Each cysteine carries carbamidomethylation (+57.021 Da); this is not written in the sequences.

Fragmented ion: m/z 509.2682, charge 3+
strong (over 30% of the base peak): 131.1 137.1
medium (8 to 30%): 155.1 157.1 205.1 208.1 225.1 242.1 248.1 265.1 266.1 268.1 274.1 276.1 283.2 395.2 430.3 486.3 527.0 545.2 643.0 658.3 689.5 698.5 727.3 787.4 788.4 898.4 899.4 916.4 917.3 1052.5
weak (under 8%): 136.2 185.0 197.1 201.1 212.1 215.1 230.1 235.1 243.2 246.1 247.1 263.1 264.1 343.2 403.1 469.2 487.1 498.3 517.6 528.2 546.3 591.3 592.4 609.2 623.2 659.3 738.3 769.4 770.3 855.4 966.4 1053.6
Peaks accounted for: {"y1-H2O": 137.1, "y7": 916.4, "y3": 430.3, "y2-NH3": 266.1, "y8": 1052.5, "y1": 155.1, "y4": 545.2, "y8(2+)": 527.0, "b2": 242.1, "y7 isotope": 917.3, "b2-NH3": 225.1, "y6": 787.4, "y5": 658.3, "y2-H2O": 265.1, "y10(2+)": 643.0, "y7-NH3": 899.4, "y2": 283.2, "y6 isotope": 788.4, "y7-H2O": 898.4, "y9(3+)": 395.2, "y8 isotope": 1053.6, "b3": 343.2, "y5 isotope": 659.3, "y4 isotope": 546.3, "y6-H2O": 769.4}
Proposed peptides:
1) LQTMK[Label:13C(6)15N(2)]EELDFQK[Label:13C(6)15N(2)]	0.99
Molecular formula: C54[13C]12H108N12[15N]4O22S
Protein: Prelamin-A/C (LMNA, P02545)
Location: 197-208
Organism: Homo sapiens
Precursor neutral mass: 1524.783 Da

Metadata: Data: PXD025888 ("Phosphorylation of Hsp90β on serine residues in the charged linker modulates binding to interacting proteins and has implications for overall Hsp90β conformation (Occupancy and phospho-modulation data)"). The sample analysed here came from Homo sapiens. The data come from Orbitrap Fusion. MS2 resolution: low (0.5 m/z tolerance).